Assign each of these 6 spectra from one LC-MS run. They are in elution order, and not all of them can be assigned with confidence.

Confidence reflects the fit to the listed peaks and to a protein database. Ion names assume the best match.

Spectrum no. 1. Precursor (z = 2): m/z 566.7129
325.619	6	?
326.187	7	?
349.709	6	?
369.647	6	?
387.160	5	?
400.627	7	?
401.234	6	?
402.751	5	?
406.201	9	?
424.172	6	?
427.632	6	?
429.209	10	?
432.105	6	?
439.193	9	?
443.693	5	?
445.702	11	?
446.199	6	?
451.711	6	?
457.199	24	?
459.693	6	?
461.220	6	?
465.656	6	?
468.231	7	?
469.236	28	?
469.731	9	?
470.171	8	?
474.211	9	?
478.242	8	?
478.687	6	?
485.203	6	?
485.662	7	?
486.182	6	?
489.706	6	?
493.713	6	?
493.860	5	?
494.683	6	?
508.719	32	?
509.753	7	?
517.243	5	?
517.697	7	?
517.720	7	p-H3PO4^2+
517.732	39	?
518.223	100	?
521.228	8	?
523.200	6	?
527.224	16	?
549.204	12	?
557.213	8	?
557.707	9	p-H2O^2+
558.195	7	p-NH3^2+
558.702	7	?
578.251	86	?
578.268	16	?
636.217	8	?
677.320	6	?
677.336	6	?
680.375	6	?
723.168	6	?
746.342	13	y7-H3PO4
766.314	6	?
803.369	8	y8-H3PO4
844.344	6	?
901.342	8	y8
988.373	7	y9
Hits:
1) GSSGSQVTNS(ph)E (doubtful, 30%)
2) GSSGSQVT(ph)NSE (doubtful, 15%)
3) GSSGS(ph)QVTNSE (doubtful, 10%)
4) GSS(ph)GSQVTNSE (doubtful, 5%)
Precursor neutral mass: 1131.411 Da

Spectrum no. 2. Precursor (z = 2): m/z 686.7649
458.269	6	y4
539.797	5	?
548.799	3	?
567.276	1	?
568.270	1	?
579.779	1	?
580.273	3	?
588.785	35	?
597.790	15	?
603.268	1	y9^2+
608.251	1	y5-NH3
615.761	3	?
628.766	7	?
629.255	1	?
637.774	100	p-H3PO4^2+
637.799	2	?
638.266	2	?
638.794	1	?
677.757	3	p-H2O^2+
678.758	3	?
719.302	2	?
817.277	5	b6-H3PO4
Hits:
1) S(ph)RS(ph)RTS(ph)PVSR (doubtful, 30%)
2) S(ph)RSRT(ph)S(ph)PVSR (doubtful, 10%)
Precursor neutral mass: 1371.515 Da

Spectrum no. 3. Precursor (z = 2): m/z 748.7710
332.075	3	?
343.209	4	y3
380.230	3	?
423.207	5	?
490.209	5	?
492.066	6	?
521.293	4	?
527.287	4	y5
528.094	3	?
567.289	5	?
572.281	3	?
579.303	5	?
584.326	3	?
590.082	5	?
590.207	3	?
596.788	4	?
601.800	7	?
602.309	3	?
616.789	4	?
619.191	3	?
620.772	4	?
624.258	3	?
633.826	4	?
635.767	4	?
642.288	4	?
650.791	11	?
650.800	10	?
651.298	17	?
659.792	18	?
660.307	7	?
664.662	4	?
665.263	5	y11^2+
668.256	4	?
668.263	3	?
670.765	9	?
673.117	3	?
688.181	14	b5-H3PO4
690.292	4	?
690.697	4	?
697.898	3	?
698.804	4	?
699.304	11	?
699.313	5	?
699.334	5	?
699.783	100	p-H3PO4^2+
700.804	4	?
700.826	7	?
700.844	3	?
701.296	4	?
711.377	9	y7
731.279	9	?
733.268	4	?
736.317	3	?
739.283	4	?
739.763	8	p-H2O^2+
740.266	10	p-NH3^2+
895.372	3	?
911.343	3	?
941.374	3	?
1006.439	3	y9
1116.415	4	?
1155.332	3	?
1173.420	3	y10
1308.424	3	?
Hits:
1) S(ph)RS(ph)QS(ph)PSPSPAR (leaning, 75%)
Precursor neutral mass: 1495.527 Da

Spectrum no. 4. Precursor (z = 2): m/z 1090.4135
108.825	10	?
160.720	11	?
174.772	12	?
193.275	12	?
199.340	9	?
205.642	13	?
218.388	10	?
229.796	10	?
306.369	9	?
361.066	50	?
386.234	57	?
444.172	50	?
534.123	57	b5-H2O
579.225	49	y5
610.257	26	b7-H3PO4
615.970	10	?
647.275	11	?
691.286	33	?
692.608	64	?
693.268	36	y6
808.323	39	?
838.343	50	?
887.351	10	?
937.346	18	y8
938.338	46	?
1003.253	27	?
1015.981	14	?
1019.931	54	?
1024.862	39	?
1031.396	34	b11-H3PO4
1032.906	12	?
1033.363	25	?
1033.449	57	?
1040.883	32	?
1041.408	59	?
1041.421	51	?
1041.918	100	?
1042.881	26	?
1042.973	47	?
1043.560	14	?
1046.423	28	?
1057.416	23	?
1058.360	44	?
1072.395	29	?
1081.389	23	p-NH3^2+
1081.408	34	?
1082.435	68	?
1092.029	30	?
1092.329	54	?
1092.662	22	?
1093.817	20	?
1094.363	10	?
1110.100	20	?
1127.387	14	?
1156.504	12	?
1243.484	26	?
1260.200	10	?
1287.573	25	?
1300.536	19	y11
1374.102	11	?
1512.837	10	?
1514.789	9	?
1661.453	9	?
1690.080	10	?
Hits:
1) S(ph)PDGDGVGNSYIEDNDDDSK isolated at M+1 (leaning, 80%)
Precursor neutral mass: 2178.812 Da (M+1 peak)

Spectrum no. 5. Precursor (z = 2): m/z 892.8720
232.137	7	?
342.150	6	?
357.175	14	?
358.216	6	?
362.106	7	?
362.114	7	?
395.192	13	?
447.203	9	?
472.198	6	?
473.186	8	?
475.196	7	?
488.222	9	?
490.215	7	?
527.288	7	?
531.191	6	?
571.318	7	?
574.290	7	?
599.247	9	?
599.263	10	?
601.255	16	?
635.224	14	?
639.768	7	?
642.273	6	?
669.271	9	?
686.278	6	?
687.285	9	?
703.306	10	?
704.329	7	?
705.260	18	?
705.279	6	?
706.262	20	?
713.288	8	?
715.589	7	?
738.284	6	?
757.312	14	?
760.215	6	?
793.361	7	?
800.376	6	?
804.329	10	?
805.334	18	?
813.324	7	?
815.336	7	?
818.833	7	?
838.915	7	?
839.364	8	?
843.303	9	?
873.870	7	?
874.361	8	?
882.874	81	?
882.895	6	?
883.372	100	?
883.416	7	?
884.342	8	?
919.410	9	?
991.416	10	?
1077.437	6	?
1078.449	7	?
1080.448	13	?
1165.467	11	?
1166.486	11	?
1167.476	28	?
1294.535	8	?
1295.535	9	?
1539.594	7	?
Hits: no reliable match
Precursor neutral mass: 1783.729 Da

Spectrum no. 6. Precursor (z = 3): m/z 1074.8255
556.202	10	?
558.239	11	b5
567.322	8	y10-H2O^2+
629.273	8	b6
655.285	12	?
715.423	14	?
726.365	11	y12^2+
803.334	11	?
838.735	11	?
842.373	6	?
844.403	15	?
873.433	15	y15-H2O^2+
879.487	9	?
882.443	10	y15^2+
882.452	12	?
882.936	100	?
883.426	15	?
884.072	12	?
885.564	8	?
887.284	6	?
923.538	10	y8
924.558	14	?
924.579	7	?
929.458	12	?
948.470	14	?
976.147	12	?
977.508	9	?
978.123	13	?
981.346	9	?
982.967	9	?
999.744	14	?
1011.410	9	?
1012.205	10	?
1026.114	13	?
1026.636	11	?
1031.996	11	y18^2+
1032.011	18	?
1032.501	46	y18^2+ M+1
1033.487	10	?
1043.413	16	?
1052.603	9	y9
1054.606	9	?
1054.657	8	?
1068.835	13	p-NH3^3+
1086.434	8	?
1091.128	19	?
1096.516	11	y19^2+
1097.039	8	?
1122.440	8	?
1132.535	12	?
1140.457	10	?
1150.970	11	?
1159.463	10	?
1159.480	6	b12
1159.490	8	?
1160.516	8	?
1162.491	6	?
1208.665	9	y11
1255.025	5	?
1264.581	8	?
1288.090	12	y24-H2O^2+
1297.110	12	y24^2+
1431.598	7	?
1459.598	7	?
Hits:
1) EEEGLAN(deam)GSAAEPAMPNTY(ph)GVEPLPQEVLK isolated at M+1 (tentative, 50%)
2) EEEGLANGSAAEPAMPN(deam)TY(ph)GVEPLPQEVLK isolated at M+1 (doubtful, 15%)
Precursor neutral mass: 3221.455 Da (M+1 peak)

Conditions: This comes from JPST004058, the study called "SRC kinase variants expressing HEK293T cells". Taxon: Homo sapiens. Recorded for this sample: strain: HEK293T; material: cell lysate; extract: TiO2 phosphopeptide enrichment. Digestion enzyme: trypsin.